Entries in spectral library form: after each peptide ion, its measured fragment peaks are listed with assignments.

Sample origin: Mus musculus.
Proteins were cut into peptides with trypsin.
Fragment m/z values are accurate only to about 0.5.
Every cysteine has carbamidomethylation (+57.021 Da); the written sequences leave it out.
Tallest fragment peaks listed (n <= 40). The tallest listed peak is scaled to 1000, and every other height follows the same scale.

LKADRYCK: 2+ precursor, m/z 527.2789
242.12 -- 102 b2
406.53 -- 76
412.92 -- 147
413.86 -- 50
428.29 -- 150 b4
430.80 -- 88
431.89 -- 49
432.82 -- 417
433.80 -- 327
451.76 -- 46
453.55 -- 64
454.39 -- 121 b7^2+
461.92 -- 139 y7-H2O^2+
463.10 -- 218
463.83 -- 85
470.60 -- 387 y7^2+
471.25 -- 140
472.96 -- 68
475.07 -- 50
481.93 -- 178
485.89 -- 45
501.46 -- 59
505.08 -- 51
508.93 -- 234
509.82 -- 351
518.38 -- 1000 prec-H2O^2+
519.32 -- 80
626.30 -- 197 y4
627.37 -- 47 y4 isotope
684.26 -- 81
741.34 -- 127 y5
747.47 -- 66 b6
794.42 -- 159 y6-H2O
795.41 -- 129
812.33 -- 951 y6
813.44 -- 340 y6 isotope
816.48 -- 88
907.43 -- 74 b7
925.45 -- 144
926.51 -- 80
Estimated confidence: very high